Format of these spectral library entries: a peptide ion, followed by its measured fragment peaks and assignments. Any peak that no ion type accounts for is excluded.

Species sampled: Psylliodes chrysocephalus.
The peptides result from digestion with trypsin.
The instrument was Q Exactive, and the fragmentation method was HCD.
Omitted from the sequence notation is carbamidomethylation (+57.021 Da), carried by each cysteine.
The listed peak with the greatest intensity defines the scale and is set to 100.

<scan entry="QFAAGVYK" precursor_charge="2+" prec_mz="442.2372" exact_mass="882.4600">
<mz>433.232 147.113 310.176 129.102 466.266 136.076 608.340 537.303 130.086 120.081 330.144 248.139 457.219 556.291 84.081 72.081 84.045 101.072 259.106 258.123 458.207 292.166 401.180 228.134 115.087 299.171 329.161 143.081 276.134 719.349 200.103 409.246</mz>
<intensity>100 63 61 48 42 42 39 37 32 32 29 25 23 21 21 19 17 15 12 12 9 9 9 8 7 7 7 6 5 3 2 2</intensity>
<assignment>"parent-18^2" "y1" "y2" "y1-18" "y4" "imm. Y" "y6" "y5" "y1-17" "imm. F" "b3-17" "a2" "b5-18" "b6-18" "imm. K-17" "imm. V" "imm. Q-17" "a1" "b2-17" "b2-18" "b5-17" "y2-18" "b4-17" "internal-AGV" "internal-AA-28" "internal-AAGV" "b3-18" "internal-AA" "b2" "b7-18" "internal-AAG" "y3"</assignment>
</scan>
Estimated probability: 99%

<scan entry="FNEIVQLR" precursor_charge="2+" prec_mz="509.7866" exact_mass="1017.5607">
<mz>120.081 515.330 86.097 262.119 628.414 245.093 416.261 175.119 391.161 871.499 374.135 244.093 288.203 234.123 72.081 216.098 102.055 271.176 200.139 399.236 228.134 87.056 101.071 739.445</mz>
<intensity>100 63 41 33 29 18 18 17 17 11 9 8 8 7 6 5 4 4 4 3 3 3 3 3</intensity>
<assignment>"imm. F" "y4" "imm. L/I" "b2" "y5" "b2-17" "y3" "y1" "b3" "y7" "b3-17" "internal-NE" "y2" "a2" "imm. V" "internal-NE-28" "imm. E" "y2-17" "internal-VQ-28" "y3-17" "internal-VQ" "imm. N" "imm. Q" "y6-18"</assignment>
</scan>
Estimated probability: 99%

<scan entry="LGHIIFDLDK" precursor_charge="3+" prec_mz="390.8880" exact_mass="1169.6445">
<mz>86.097 129.102 147.113 120.081 308.168 84.081 130.086 262.138 421.255 490.249 375.223 637.316 393.261 244.128 110.071 534.342 863.489 750.402 529.287</mz>
<intensity>100 83 65 57 50 37 35 26 25 25 21 20 15 15 11 10 9 9 9</intensity>
<assignment>"imm. L/I" "y1-18" "y1" "imm. F" "b3" "imm. K-17" "y1-17" "y2" "b4" "y4" "y3" "y5" "a4" "y2-18" "imm. H" "b5" "y7" "y6" "y9^2"</assignment>
</scan>
Estimated probability: 99%

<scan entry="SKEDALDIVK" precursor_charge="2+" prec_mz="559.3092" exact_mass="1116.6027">
<mz>129.102 902.484 86.097 216.134 84.081 147.113 773.440 130.086 515.793 246.180 759.347 198.124 345.175 658.413 872.427 884.469</mz>
<intensity>100 27 26 24 23 16 11 8 8 7 6 6 6 5 5 4</intensity>
<assignment>"y1-18" "y8" "imm. L/I" "b2" "imm. K-17" "y1" "y7" "y1-17" "y9^2" "y2" "b7" "b2-18" "b3" "y6" "b8" "y8-18"</assignment>
</scan>
Estimated probability: 99%

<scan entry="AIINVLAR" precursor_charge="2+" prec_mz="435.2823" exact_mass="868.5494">
<mz>86.097 157.133 185.128 572.351 685.435 359.239 72.081 458.308 228.134 175.119 185.165 246.155 199.180 343.220 213.160 327.201 298.211 555.324 227.174 200.139 214.118</mz>
<intensity>100 78 36 31 27 14 14 12 11 10 8 7 7 6 6 3 3 2 2 2 1</intensity>
<assignment>"imm. L/I" "a2" "b2" "y5" "y6" "y3" "imm. V" "y4" "internal-IN" "y1" "internal-VL-28" "y2" "internal-II-28" "y6^2" "internal-VL" "internal-INV" "b3" "y5-17" "internal-II" "internal-IN-28" "internal-NV"</assignment>
</scan>
Estimated probability: 99%